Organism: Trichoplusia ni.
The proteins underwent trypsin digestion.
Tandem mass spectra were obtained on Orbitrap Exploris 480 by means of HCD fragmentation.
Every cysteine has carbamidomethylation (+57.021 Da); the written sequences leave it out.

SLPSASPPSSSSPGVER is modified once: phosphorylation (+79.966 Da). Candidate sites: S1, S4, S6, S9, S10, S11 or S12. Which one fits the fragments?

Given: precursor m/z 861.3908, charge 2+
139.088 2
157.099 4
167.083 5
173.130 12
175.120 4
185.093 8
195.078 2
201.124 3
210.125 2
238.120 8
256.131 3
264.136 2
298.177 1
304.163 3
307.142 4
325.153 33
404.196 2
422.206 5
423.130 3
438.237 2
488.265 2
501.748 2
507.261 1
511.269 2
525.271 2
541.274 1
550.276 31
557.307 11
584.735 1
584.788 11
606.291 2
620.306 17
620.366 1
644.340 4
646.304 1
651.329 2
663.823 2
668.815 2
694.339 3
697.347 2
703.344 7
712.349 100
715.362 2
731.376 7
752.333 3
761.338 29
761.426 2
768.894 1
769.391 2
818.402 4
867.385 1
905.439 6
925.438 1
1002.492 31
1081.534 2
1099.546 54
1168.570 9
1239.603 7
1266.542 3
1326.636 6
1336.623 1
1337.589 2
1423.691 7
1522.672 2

y12 at 1266.542 and y13 at 1337.589 can be explained by S6 but not by S4. The ion evidence from y11^2 at 550.276, y10 at 1002.492 and y11 at 1099.546 matches a modified S6 and not a modification on S9. The evidence from y11^2 at 550.276, y10 at 1002.492 and y11 at 1099.546 fits S6 and not S10. Result: site S6, SLPSAS(+79.97)PPSSSSPGVER.

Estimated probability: 99%
Ion assignments: 157.099 is int. GV | 167.083 is int. PS-18 | 173.130 is a2 | 175.120 is y1 | 185.093 is int. PS | 201.124 is b2 | 238.120 is int. PSA-18 | 256.131 is int. PSA | 298.177 is b3 | 304.163 is y2 | 423.130 is int. PSAS(+79.97) | 438.237 is b5-18 | 501.748 is y10^2 | 525.271 is b6-98 | 541.274 is y11-18^2 | 550.276 is y11^2 | 557.307 is y5 | 584.788 is y12-98^2 | 620.306 is y13-98^2 | 644.340 is y6 | 663.823 is y14-98^2 | 712.349 is y15-98^2 | 731.376 is y7 | 752.333 is y15-18^2 | 761.338 is y15^2 | 768.894 is y16-98^2 | 769.391 is y16-98^2 13C | 818.402 is y8 | 905.439 is y9 | 1002.492 is y10 | 1081.534 is y11-18 | 1099.546 is y11 | 1168.570 is y12-98 | 1239.603 is y13-98 | 1266.542 is y12 | 1326.636 is y14-98 | 1337.589 is y13 | 1423.691 is y15-98